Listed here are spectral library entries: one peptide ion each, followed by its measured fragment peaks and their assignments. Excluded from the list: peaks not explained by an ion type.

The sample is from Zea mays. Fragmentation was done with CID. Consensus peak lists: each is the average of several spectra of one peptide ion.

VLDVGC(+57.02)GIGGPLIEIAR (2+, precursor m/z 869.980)
- 328.181 [0.30] [b3]
- 359.234 [0.05] [y3]
- 399.252 [0.09] [a4]
- 427.249 [0.11] [b4]
- 484.268 [0.14] [b5]
- 488.277 [0.22] [y4]
- 601.362 [0.10] [y5]
- 616.306 [0.06] [a6]
- 644.301 [0.16] [b6]
- 656.843 [0.07] [y13^2+]
- 657.347 [0.09] [y13^2+ iso1]
- 683.311 [0.05] [b7-H2O]
- 701.320 [0.19] [b7]
- 706.380 [0.15] [y14^2+]
- 786.405 [0.14] [a8]
- 796.390 [0.08] [b8-H2O]
- 811.493 [0.26] [y7]
- 814.404 [0.32] [b8]
- 820.433 [0.04] [y16^2+]
- 820.936 [0.05] [y16^2+ iso1]
- 860.972 [0.08] [p-H2O^2+]
- 861.463 [0.09] [p-NH3^2+]
- 925.536 [1.00] [y9]
- 928.441 [0.05] [b10]
- 1038.615 [0.12] [y10]
- 1095.641 [0.27] [y11]
- 1255.666 [0.09] [y12]
- 1312.692 [0.18] [y13]
Match probability: 0.99

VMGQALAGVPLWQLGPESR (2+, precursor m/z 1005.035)
- 388.156 [0.06] [int MGQA]
- 416.188 [0.09] [b4]
- 459.230 [0.05] [a5]
- 470.201 [0.05] [b5-NH3]
- 487.225 [0.21] [b5]
- 545.258 [0.30] [y5]
- 572.313 [0.10] [a6]
- 583.282 [0.08] [b6-NH3]
- 600.308 [0.33] [b6]
- 643.349 [0.08] [a7]
- 654.320 [0.09] [b7-NH3]
- 658.341 [0.19] [y6]
- 671.345 [0.39] [b7]
- 700.372 [0.07] [a8]
- 711.342 [0.07] [b8-NH3]
- 728.365 [0.32] [b8]
- 786.400 [0.21] [y7]
- 799.438 [0.16] [a9]
- 809.423 [0.08] [b9-H2O]
- 810.410 [0.11] [b9-NH3]
- 827.433 [1.00] [b9]
- 889.970 [0.08] [y17^2+]
- 972.477 [0.14] [y8]
- 996.018 [0.06] [p-H2O^2+]
- 996.515 [0.10] [p-NH3^2+]
- 1037.567 [0.07] [b11]
- 1182.611 [0.87] [y10]
- 1223.653 [0.04] [b12]
- 1281.683 [0.05] [y11]
- 1282.683 [0.06] [y11 iso1]
- 1338.702 [0.18] [y12]
- 1409.738 [0.12] [y13]
Match probability: 0.99

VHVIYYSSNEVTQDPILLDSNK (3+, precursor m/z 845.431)
- 345.135 [0.18] [int TQD]
- 450.251 [0.09] [y8^2+]
- 463.208 [0.34] [y4]
- 507.764 [0.10] [y9^2+]
- 571.797 [0.08] [y10^2+]
- 572.296 [0.09] [y10^2+ iso1]
- 576.292 [0.25] [y5]
- 596.776 [0.39] [b10^2+]
- 612.343 [0.12] [b5]
- 622.322 [0.22] [y11^2+]
- 646.312 [0.35] [b11^2+]
- 663.341 [0.11] [y12-NH3^2+]
- 671.858 [0.14] [y12^2+]
- 687.829 [0.13] [b12-H2O^2+]
- 689.377 [0.27] [y6]
- 696.836 [0.35] [b12^2+]
- 752.357 [0.08] [b13-NH3^2+]
- 775.401 [0.25] [b6]
- 802.459 [0.13] [y7]
- 809.366 [0.05] [b14-H2O^2+]
- 809.862 [0.12] [b14-NH3^2+]
- 818.373 [0.33] [b14^2+]
- 839.416 [0.15] [p-H2O^3+]
- 858.389 [0.04] [b15-NH3^2+]
- 858.900 [0.07] [b15-NH3^2+ iso1]
- 862.435 [0.13] [b7]
- 899.505 [1.00] [y8]
- 931.454 [0.17] [b8-H2O]
- 961.974 [0.06] [y17^2+]
- 979.973 [0.08] [b17^2+]
- 1014.535 [0.53] [y9]
- 1125.560 [0.07] [y10-NH3]
- 1142.586 [0.12] [y10]
- 1192.553 [0.20] [b10]
- 1243.634 [0.35] [y11]
Match probability: 0.99

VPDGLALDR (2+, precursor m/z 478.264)
- 213.083 [0.03] [int PD]
- 270.103 [0.06] [int PDG]
- 286.134 [0.02] [int DGL]
- 290.141 [0.02] [y2]
- 357.171 [0.02] [int DGLA]
- 383.185 [0.05] [int PDGL]
- 386.196 [0.02] [y3-NH3]
- 403.223 [0.08] [y3]
- 419.718 [0.04] [y8-H2O^2+]
- 428.722 [0.49] [y8^2+]
- 454.222 [0.03] [int PDGLA]
- 457.233 [0.02] [y4-NH3]
- 474.259 [0.29] [y4]
- 567.304 [0.02] [int PDGLAL]
- 587.342 [0.10] [y5]
- 627.339 [0.02] [y6-NH3]
- 644.363 [0.62] [y6]
- 741.376 [0.04] [y7-H2O]
- 742.370 [0.04] [y7-H2O iso1]
- 759.388 [1.00] [y7]
- 838.434 [0.02] [y8-H2O]
- 839.419 [0.02] [y8-NH3]
- 856.440 [0.41] [y8]
Match probability: 0.99